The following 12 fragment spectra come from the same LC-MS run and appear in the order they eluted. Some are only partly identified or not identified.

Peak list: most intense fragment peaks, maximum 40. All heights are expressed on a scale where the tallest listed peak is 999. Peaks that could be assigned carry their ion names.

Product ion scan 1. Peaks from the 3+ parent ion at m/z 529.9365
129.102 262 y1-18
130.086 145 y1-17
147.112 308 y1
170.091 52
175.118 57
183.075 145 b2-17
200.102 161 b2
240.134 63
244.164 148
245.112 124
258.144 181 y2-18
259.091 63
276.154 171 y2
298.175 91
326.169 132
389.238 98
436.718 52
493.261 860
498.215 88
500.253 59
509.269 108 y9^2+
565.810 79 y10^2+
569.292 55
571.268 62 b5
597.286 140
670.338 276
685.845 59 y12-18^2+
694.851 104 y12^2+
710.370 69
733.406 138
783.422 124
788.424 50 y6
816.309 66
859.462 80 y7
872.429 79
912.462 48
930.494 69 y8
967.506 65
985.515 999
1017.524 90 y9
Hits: {"AQEELSAAQQK[Carbamidomethyl]AEK": "70%"}

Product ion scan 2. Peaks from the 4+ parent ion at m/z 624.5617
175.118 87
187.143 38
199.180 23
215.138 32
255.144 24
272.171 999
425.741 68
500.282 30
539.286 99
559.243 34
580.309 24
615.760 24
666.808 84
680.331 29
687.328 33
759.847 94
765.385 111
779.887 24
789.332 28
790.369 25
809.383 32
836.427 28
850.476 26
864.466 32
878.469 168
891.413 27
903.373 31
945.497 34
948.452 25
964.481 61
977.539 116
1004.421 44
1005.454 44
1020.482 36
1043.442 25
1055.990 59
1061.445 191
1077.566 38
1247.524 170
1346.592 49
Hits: unknown

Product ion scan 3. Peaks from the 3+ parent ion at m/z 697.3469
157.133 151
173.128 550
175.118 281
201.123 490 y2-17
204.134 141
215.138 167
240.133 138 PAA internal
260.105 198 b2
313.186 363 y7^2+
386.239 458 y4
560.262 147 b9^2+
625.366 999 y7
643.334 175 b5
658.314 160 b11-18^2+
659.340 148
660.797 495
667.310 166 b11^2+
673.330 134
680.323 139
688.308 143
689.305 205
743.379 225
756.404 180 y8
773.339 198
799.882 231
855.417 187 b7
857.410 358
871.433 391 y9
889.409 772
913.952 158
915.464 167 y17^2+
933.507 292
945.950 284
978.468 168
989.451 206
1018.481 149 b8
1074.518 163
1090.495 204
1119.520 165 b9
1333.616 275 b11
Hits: {"MQNLRPDYTVDMPAAPAAK via the M+1 peak": "99%"}
Share of listed intensity explained: 45%

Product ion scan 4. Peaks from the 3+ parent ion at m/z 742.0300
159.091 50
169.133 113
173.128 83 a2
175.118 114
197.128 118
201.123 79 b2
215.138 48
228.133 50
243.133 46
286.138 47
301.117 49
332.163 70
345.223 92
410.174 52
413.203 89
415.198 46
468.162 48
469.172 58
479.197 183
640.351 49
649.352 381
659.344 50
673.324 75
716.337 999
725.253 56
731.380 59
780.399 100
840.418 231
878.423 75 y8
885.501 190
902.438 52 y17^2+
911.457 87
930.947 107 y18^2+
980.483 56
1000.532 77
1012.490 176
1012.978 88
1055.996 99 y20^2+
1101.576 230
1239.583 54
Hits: {"ISYGGAQAH[Carbamidomethyl]FGVTPDLTTM[Oxidation]GK": "30%"}

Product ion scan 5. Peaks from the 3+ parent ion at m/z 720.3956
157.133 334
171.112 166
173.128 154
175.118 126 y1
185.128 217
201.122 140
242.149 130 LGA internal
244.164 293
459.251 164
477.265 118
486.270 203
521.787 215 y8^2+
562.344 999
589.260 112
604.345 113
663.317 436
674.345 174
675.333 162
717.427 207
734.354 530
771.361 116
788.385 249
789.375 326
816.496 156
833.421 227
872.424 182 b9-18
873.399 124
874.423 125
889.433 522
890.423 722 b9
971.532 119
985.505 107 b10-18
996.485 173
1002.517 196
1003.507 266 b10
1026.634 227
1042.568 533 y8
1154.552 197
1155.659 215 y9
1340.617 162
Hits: {"DPGHLLGAELITVEREPRR via the M+1 peak": "60%"}

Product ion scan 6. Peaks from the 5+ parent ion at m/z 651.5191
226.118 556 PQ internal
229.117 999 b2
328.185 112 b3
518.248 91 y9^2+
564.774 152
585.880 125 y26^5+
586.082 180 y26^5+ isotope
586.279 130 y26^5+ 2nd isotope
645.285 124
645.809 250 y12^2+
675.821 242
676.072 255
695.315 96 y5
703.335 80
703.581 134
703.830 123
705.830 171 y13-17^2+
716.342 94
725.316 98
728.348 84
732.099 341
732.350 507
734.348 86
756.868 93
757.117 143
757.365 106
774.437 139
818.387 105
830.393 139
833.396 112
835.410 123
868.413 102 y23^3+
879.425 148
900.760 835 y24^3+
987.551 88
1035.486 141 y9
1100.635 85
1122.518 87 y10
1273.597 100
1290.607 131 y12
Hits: {"VEVPQPDGSRFEEEILHPASPGSVYHM[Oxidation]TK via the M+1 peak": "85%"}
Share of listed intensity explained: 52%

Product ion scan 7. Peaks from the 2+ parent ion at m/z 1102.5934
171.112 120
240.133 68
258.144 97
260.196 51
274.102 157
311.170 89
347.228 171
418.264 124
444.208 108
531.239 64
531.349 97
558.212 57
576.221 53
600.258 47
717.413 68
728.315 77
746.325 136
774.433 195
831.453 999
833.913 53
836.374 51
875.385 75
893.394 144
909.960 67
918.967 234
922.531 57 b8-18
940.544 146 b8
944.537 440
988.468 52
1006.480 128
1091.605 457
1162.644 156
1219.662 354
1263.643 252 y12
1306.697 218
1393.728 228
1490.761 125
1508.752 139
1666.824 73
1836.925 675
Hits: {"KLIDQDKVPVVFGGWTSASR via the M+1 peak": "55%"}

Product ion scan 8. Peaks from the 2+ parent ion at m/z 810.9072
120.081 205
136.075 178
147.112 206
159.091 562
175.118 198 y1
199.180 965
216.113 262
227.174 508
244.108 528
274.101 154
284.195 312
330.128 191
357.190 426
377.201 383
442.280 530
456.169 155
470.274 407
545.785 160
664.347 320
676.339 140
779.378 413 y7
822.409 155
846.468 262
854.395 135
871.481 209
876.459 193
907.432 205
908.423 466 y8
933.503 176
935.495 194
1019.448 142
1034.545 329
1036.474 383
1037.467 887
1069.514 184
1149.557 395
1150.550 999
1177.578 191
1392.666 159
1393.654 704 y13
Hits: {"PKGDSLLEMAVDTSR via the M+2 peak": "80%"}

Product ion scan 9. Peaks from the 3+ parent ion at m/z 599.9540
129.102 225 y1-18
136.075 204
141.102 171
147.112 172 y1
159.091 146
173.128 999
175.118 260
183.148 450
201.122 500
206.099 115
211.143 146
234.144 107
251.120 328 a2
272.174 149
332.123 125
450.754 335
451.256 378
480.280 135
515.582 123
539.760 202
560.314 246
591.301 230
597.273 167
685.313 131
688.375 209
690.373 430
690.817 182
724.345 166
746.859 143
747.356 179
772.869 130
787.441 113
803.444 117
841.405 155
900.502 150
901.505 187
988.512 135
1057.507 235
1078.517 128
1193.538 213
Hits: {"MFDSFLNELHSDITK via the M+1 peak": "20%", "MFDSFLN[Deamidated]ELHSDITK": "10%"}
Deamidation and a 13C precursor both add about 1 Da.

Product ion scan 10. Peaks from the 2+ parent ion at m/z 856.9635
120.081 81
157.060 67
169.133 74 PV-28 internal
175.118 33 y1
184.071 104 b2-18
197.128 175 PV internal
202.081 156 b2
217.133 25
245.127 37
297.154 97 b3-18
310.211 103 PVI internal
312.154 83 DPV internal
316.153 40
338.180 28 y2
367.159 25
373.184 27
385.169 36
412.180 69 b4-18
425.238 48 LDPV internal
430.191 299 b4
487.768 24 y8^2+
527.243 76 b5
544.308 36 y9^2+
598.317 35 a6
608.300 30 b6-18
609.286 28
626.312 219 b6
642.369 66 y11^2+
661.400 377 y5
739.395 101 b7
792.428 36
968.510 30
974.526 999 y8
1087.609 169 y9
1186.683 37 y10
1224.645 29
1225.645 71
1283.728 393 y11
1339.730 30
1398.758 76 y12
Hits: {"[Carbamidomethyl]-GSLDPVIPTDPLIYR": "65%"}

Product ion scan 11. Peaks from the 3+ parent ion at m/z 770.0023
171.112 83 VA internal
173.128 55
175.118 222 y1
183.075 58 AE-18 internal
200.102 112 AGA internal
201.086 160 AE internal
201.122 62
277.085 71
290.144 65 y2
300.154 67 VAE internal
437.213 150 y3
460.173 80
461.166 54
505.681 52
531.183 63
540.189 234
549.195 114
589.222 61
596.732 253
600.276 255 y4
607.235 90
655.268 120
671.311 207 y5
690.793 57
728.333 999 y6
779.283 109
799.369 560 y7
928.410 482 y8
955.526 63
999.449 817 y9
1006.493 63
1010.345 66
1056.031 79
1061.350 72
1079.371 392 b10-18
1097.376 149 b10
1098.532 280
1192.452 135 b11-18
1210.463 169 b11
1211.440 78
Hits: {"M[Dioxidation]ETTQGDC[Carbamidomethyl]AALVAEAGAYFDR": "85%"}
Share of listed intensity explained: 70%

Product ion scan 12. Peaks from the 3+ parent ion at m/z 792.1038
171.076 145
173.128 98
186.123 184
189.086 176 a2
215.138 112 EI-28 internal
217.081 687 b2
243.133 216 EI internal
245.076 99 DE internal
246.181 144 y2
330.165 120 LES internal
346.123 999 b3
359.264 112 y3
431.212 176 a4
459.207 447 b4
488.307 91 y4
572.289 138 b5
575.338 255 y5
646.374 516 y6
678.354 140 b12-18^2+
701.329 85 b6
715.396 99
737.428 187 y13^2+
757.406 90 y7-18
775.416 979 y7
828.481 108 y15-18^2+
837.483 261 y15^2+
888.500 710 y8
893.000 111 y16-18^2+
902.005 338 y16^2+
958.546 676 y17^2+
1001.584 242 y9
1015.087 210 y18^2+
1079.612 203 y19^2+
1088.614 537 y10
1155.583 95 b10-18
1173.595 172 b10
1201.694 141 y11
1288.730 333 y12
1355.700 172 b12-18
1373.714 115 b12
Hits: {"TDEILESLK[Carbamidomethyl]SLSLLEASELVK": "90%"}
Share of listed intensity explained: 95%

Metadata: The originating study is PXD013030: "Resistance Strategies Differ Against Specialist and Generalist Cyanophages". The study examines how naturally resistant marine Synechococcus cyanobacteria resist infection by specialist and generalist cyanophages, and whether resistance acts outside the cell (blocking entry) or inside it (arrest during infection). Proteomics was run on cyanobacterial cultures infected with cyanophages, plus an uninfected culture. The sample: organism: Synechococcus; treatment: cyanophage infection. Digestion enzyme: trypsin. Mass spectrometer Q Exactive, fragmentation HCD.